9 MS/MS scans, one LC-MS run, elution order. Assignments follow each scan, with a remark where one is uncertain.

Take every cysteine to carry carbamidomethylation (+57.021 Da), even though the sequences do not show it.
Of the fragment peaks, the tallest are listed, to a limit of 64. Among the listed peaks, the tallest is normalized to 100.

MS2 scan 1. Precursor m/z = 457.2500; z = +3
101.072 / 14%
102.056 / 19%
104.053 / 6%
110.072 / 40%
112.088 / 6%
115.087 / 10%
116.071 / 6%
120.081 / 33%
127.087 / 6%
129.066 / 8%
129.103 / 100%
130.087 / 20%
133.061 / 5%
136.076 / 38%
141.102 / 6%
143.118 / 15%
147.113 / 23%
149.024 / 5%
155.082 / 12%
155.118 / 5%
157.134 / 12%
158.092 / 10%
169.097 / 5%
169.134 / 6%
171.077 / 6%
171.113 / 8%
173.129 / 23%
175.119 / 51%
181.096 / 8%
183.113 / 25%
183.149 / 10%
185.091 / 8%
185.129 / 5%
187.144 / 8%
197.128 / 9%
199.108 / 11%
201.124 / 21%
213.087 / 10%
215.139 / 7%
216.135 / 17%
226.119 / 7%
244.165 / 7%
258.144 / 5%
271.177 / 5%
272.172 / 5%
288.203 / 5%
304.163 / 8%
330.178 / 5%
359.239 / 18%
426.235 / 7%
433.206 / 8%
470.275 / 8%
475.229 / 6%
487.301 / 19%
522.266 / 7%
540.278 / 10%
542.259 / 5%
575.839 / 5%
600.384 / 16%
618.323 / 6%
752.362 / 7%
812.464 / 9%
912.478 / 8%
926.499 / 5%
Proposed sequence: EVSKNPDLQAIR (highly likely)
Precursor mass error: -5.8 ppm
Observed mass: 1368.728 Da
Annotation:
mz,ion
101.072,imm Q
102.056,a1
112.088,imm R-NH3
158.092,y1-NH3
175.119,y1
201.124,a2
271.177,y2-NH3
288.203,y2
330.178,internal SKN
359.239,y3
426.235,b4-H2O
470.275,y4-NH3
487.301,y4
540.278,b5-H2O
600.384,y5
752.362,b7-H2O
812.464,y7
926.499,y8

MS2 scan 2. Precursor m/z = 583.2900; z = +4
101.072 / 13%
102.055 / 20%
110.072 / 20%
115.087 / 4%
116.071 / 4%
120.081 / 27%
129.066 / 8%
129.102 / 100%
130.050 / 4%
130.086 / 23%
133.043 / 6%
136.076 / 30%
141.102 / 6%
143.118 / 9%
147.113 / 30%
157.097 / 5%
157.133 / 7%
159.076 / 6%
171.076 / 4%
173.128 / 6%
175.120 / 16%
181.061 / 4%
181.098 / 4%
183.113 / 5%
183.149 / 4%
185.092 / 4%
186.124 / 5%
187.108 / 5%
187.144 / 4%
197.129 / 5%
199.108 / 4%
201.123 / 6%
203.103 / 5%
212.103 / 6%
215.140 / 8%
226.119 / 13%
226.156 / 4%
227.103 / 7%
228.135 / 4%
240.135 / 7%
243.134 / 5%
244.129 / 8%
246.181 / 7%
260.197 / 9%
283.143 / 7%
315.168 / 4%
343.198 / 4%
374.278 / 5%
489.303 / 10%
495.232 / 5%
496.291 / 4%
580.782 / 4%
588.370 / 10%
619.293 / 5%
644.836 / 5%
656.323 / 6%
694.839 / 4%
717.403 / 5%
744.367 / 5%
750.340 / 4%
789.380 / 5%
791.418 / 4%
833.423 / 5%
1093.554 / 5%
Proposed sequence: KN[+0.9840]NHQEDKIEFDNEVDKVK (more likely than not) / KNN[+0.9840]HQEDKIEFDNEVDKVK (less likely)
Positional isomers that this scan does not fully resolve.
Observed mass: 2329.131 Da
Annotation under the best match:
mz,ion
101.072,imm Q
102.055,imm E
110.072,imm H
120.081,imm F
129.102,y1-H2O
130.086,y1-NH3
147.113,y1
171.076,b3-NH3 2+
226.119,b2-H2O
227.103,b2-NH3
244.129,b2
246.181,y2
343.198,internal VDK
374.278,y3
489.303,y4
495.232,b4
588.370,y5
619.293,b10 2+
750.340,b12 2+
1093.554,y9

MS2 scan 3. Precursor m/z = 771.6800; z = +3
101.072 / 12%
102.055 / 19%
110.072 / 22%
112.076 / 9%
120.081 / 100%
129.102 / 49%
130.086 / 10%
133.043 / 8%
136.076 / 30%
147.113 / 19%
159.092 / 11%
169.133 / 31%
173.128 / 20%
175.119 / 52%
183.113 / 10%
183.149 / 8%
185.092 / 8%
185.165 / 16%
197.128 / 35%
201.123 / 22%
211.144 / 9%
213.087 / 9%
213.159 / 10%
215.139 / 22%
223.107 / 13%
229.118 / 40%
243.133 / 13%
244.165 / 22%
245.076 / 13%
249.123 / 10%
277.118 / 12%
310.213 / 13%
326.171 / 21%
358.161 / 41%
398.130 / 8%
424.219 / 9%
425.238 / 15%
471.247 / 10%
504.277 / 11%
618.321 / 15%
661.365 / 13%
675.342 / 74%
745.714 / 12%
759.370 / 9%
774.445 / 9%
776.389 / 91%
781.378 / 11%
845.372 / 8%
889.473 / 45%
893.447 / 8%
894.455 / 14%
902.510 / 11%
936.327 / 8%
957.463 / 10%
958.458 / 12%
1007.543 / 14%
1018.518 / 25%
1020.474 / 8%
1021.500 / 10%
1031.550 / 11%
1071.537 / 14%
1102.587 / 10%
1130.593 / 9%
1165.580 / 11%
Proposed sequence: LDEIEGN[+0.9840]DCTFEITGNTVER (highly likely) / LDEIEGNDCTFEITGNTVER picked at isotope +1 (less likely)
The extra dalton could be deamidation or an isotope peak.
Precursor mass error: +2.9 ppm
Observed mass: 2312.018 Da
Annotation under the best match:
mz,ion
102.055,imm E
120.081,imm F
133.043,imm C(cam)
175.119,y1
197.128,internal IT-H2O
201.123,a2
215.139,internal IT
229.118,b2
243.133,internal EI
245.076,internal DE
249.123,internal TF
277.118,internal FE
358.161,b3
471.247,b4
504.277,y4
618.321,y5
675.342,y6
776.389,y7
889.473,y8
1018.518,y9
1165.580,y10

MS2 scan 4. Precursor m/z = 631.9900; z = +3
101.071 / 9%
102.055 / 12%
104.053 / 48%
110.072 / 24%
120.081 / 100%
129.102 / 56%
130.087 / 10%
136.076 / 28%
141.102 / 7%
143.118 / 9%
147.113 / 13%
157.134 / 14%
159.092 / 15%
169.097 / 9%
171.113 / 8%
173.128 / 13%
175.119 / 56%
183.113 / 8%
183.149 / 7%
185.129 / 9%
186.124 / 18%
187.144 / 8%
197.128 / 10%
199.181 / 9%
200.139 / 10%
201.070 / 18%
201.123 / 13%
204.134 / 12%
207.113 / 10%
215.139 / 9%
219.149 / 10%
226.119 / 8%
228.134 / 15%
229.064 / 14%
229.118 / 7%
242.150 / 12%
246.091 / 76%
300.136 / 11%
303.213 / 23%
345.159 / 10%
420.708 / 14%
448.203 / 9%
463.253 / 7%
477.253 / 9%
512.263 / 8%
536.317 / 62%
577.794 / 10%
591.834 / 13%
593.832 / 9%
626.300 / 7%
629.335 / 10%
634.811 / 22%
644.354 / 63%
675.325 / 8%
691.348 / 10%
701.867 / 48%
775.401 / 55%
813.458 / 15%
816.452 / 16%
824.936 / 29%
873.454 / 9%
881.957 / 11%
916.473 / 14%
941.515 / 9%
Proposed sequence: MNVFDTDLQALSRVER (almost certain)
Precursor mass error: +3.5 ppm
Observed mass: 1892.948 Da
Annotation:
mz,ion
101.071,imm Q
102.055,imm E
104.053,imm M
120.081,imm F
157.134,internal AL-CO
173.128,internal LS-CO
175.119,y1
183.113,internal LS-H2O
185.129,internal AL
201.123,internal LS
229.064,b2-NH3
229.118,internal DL
242.150,internal LQ
246.091,b2
345.159,b3
536.317,y9 2+
593.832,y10 2+
629.335,y5-NH3
644.354,y11 2+
701.867,y12 2+
775.401,y13 2+
813.458,y7-NH3
824.936,y14 2+
881.957,y15 2+
941.515,y8-NH3

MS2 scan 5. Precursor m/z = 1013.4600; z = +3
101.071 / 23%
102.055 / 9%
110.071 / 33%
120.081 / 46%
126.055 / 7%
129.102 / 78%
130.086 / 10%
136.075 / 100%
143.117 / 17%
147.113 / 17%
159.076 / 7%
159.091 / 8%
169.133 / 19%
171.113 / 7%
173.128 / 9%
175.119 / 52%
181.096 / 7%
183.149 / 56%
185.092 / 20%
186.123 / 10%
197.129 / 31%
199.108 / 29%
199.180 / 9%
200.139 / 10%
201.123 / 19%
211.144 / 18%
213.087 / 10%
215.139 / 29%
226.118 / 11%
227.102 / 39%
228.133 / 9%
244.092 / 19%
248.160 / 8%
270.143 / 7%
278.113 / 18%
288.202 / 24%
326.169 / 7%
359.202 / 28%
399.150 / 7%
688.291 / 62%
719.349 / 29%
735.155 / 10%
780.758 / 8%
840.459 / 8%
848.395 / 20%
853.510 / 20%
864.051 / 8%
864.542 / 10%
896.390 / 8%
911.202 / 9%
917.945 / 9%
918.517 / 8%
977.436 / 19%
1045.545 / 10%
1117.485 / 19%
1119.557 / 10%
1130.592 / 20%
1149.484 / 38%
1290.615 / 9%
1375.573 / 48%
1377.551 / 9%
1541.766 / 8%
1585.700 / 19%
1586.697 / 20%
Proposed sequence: LLN[+0.9840]QEEGEYYNVPIPEGDEEGNMELR (less likely) / LLNQ[+0.9840]EEGEYYNVPIPEGDEEGNMELR (less likely) / LLNQEEGEYYN[+0.9840]VPIPEGDEEGNMELR (less likely) / LLNQEEGEYYNVPIPEGDEEGNMELR picked at isotope +1 (less likely)
Observed mass: 3037.358 Da
Annotation under the best match:
mz,ion
101.071,imm Q
102.055,imm E
136.075,imm Y
175.119,y1
199.180,a2
288.202,y2
399.150,internal PEGD
688.291,y12 2+
719.349,y6
848.395,y7
896.390,b8-H2O
977.436,y8
1149.484,y10
1375.573,y12
1585.700,y14
1586.697,y14 M+1

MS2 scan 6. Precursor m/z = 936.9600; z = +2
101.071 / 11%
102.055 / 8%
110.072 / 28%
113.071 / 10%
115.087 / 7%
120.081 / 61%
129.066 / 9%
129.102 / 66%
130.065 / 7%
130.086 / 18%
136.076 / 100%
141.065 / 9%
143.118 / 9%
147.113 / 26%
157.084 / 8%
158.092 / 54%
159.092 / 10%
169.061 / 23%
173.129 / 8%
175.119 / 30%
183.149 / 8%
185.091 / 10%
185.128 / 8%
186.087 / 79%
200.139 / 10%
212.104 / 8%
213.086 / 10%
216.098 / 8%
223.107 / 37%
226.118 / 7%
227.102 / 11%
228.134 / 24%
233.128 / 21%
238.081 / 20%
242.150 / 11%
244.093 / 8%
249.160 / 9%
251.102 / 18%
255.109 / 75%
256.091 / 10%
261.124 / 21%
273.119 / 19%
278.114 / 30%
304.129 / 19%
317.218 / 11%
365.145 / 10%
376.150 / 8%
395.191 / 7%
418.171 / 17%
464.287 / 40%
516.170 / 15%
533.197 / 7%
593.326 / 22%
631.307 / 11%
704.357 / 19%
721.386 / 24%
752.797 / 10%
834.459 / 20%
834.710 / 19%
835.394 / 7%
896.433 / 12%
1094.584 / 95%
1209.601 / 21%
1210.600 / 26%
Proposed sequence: NASYNLDPYIQEFGIK picked at isotope +1 (more likely than not) / NASYN[+0.9840]LDPYIQEFGIK (less likely)
The extra dalton could be deamidation or an isotope peak.
Observed mass: 1871.905 Da (M+1 peak)
Annotation under the best match:
mz,ion
101.071,imm Q
102.055,imm E
120.081,imm F
129.102,y1-H2O
130.086,y1-NH3
136.076,imm Y
147.113,y1
158.092,a2
169.061,b2-NH3
185.091,internal DP-CO
186.087,b2
200.139,internal NL-CO
213.086,internal DP
223.107,internal SY-CO
228.134,internal NL
233.128,internal PY-CO
242.150,internal IQ
251.102,internal SY
255.109,b3-H2O
256.091,b3-NH3
261.124,internal PY
273.119,b3
278.114,internal YN
317.218,y3
365.145,internal SYN
376.150,internal DPY
418.171,b4-H2O
464.287,y4
533.197,b5-NH3
593.326,y5
631.307,internal PYIQE
704.357,y6-NH3
721.386,y6
834.459,y7
1094.584,y9
1209.601,y10
1210.600,y10 M+1

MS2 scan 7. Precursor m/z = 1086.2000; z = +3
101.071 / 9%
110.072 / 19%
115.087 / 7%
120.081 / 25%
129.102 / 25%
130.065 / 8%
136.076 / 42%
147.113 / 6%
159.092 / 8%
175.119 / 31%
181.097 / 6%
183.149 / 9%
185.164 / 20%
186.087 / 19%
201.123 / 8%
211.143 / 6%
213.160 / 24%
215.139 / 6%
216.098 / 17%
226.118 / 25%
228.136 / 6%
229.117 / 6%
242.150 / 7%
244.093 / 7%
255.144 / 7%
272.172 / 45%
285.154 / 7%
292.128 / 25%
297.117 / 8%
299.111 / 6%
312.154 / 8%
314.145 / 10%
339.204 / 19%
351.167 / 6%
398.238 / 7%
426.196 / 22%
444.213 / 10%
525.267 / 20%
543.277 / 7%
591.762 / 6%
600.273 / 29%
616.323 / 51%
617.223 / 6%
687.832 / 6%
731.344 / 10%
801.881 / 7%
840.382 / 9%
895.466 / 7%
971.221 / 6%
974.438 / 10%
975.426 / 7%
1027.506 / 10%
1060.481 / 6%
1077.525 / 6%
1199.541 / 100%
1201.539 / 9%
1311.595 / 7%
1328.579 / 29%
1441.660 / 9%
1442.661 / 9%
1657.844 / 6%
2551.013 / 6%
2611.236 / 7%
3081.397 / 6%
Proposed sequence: LDNTVQDAGLYQGQVLVIEPQNEDGTWPR picked at isotope +1 (more likely than not) / LDNTVQDAGLYQGQ[+0.9840]VLVIEPQNEDGTWPR (less likely) / LDNTVQDAGLYQ[+0.9840]GQVLVIEPQNEDGTWPR (less likely)
Observed mass: 3255.578 Da (M+1 peak)
Annotation under the best match:
mz,ion
101.071,imm Q
136.076,imm Y
159.092,imm W
175.119,y1
185.164,internal VL-CO
186.087,internal QG
201.123,a2
213.160,internal VL
216.098,internal NT
226.118,internal PQ
228.136,internal VQ
229.117,b2
242.150,internal AGL
244.093,internal QD
255.144,y2-NH3
272.172,y2
285.154,internal GQV
292.128,internal YQ
314.145,internal QGQ
398.238,internal GQVL
426.196,b4-H2O
444.213,b4
525.267,b5-H2O
543.277,b5
591.762,y10-NH3 2+
600.273,y10 2+
616.323,y5
731.344,y6
840.382,b8-NH3
974.438,y8
1027.506,b10
1199.541,y10
1328.579,y11
1441.660,y12
1442.661,y12 M+1

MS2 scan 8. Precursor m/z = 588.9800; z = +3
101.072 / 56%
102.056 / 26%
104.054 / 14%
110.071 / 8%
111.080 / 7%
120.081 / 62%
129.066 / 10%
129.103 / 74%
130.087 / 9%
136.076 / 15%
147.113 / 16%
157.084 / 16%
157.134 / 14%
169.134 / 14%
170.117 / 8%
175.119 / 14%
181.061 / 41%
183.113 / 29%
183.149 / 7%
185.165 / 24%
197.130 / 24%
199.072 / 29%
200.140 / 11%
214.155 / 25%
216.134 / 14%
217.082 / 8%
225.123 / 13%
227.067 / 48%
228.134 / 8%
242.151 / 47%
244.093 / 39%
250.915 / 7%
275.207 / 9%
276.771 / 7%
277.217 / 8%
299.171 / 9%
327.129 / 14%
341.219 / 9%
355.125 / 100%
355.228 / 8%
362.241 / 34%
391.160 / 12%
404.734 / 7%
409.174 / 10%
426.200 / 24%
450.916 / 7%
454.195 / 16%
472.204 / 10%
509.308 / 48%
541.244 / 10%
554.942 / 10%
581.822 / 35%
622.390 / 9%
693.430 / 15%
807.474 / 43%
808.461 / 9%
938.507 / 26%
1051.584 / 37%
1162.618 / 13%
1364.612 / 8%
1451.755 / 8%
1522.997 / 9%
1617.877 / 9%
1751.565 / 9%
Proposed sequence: EDQVIQ[+0.9840]LMNAIFSKK (about even) / EDQVIQLMNAIFSKK picked at isotope +1 (less likely)
The extra dalton could be deamidation or an isotope peak.
Observed mass: 1763.918 Da
Annotation under the best match:
mz,ion
101.072,imm Q
102.056,a1
104.054,imm M
120.081,imm F
129.103,y1-H2O
130.087,y1-NH3
147.113,y1
200.140,internal QV-CO
216.134,internal SK
217.082,a2
227.067,b2-H2O
228.134,internal QV
244.093,internal DQ
275.207,y2
299.171,internal NAI
341.219,internal QVI
355.125,b3-H2O
362.241,y3
454.195,b4-H2O
472.204,b4
509.308,y4
581.822,y10-H2O 2+
622.390,y5
693.430,y6
807.474,y7
938.507,y8
1051.584,y9
1162.618,y10-H2O
1617.877,y14-H2O

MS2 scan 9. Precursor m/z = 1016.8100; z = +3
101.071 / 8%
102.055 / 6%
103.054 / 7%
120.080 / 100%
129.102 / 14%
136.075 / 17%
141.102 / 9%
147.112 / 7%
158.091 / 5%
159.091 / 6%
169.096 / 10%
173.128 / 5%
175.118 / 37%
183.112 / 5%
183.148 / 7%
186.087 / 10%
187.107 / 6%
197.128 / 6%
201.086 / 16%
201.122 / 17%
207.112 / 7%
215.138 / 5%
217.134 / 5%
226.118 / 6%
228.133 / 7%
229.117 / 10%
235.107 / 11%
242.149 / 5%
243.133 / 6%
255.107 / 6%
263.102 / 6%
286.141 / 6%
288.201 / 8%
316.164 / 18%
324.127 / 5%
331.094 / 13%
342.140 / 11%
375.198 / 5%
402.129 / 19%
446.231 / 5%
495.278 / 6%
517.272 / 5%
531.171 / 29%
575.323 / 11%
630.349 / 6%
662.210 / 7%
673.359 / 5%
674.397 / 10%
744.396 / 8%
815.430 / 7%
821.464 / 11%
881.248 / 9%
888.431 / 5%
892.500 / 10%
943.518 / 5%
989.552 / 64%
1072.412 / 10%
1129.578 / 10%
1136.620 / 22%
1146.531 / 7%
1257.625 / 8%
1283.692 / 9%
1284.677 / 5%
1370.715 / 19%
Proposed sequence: ANSSPGNNSVDDSADFVSFFPAFVWTLR picked at isotope +1 (more likely than not) / ANSSPGNN[+0.9840]SVDDSADFVSFFPAFVWTLR (less likely) / ANSSPGN[+0.9840]NSVDDSADFVSFFPAFVWTLR (less likely)
Observed mass: 3047.408 Da (M+1 peak)
Annotation under the best match:
mz,ion
120.080,imm F
141.102,internal PA-CO
158.091,a2
159.091,imm W
169.096,internal PA
175.118,y1
186.087,b2
187.107,internal SV
197.128,internal TL-H2O
207.112,internal SF-CO
215.138,internal TL
235.107,internal SF
255.107,b3-H2O
263.102,internal DF
288.201,y2
316.164,internal FPA
342.140,b4-H2O
495.278,y8 2+
575.323,y4
674.397,y5
821.464,y6
892.500,y7
989.552,y8
1136.620,y9
1283.692,y10
1370.715,y11

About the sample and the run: The sample is from Homo sapiens. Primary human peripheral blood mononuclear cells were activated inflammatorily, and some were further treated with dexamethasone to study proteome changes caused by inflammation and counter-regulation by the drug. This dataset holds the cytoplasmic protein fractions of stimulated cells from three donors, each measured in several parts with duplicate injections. The sample: material: peripheral blood mononuclear cells; treatment: inflammatory stimulation; extract: cytoplasmic protein fraction; method: Q Exactive, shotgun LC-MS/MS. The protein sample was treated with trypsin for digestion. MS/MS fragmentation: HCD.